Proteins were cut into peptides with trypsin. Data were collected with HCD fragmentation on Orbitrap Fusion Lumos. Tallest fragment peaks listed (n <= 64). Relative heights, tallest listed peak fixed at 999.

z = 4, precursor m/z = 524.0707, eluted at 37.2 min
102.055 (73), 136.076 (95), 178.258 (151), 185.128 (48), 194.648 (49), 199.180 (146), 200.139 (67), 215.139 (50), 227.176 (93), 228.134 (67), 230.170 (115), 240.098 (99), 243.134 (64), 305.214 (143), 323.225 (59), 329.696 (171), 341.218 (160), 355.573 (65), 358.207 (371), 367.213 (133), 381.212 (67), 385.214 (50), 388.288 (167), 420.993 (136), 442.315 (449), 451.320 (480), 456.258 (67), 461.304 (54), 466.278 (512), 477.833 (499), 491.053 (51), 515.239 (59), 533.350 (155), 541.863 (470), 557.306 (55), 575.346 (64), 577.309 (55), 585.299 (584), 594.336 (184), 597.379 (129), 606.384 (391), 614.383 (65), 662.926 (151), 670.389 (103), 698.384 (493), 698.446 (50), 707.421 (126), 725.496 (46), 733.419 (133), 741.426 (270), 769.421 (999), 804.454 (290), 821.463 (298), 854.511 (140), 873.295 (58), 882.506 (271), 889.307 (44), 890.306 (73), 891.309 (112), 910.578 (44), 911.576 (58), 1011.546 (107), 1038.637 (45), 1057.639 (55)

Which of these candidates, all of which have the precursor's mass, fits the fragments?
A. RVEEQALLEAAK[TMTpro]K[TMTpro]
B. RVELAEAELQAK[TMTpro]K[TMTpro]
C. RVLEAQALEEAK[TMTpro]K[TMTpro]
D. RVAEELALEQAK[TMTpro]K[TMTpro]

Option D, RVAEELALEQAK[TMTpro]K[TMTpro]. Matched b and y ions stand at 4 for A, 10 for B, 3 for C and 14 for D.

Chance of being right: 99%
Assignments:
  769.421 b7
  585.299 b5
  477.833 y3^2
  698.384 b6
  451.320 y1
  541.863 y4^2
  442.315 y2^2
  606.384 y5^2
  882.506 b8
  741.426 a7
  533.350 y4-NH3^2
  662.926 y6^2
  305.214 intact tag
  854.511 a8
  597.379 y5-H2O^2
  1011.546 b9
  670.389 a6
  102.055 E immonium
  456.258 b4
  243.134 EL internal
  557.306 a5
  385.214 b7^2
  698.446 y7^2
  215.139 EL-CO internal
  185.128 LA internal